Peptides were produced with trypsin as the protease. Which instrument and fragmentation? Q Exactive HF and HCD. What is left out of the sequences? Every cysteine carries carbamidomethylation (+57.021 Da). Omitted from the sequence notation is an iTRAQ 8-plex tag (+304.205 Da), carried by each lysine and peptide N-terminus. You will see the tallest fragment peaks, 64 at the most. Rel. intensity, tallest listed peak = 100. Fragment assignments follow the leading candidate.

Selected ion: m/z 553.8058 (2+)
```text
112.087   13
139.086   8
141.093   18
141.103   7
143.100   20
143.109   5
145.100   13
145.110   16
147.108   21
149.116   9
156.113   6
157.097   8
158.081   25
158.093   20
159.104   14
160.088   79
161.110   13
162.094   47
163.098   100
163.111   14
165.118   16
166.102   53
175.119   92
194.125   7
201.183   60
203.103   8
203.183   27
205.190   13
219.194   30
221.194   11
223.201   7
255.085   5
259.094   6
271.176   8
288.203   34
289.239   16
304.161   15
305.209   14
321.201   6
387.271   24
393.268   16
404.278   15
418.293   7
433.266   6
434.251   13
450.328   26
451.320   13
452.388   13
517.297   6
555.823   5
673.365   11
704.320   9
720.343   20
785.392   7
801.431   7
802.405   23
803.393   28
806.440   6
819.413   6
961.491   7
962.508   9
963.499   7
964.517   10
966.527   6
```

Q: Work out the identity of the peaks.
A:
mz,ion
112.087,imm R-NH3
158.093,y1-NH3+
175.119,y1+
271.176,y2-NH3+
288.203,y2+
387.271,y3+
434.251,b1+
673.365,y6+
720.343,b4+
819.413,b5+

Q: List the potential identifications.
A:
1. EGNDVIR, 0.90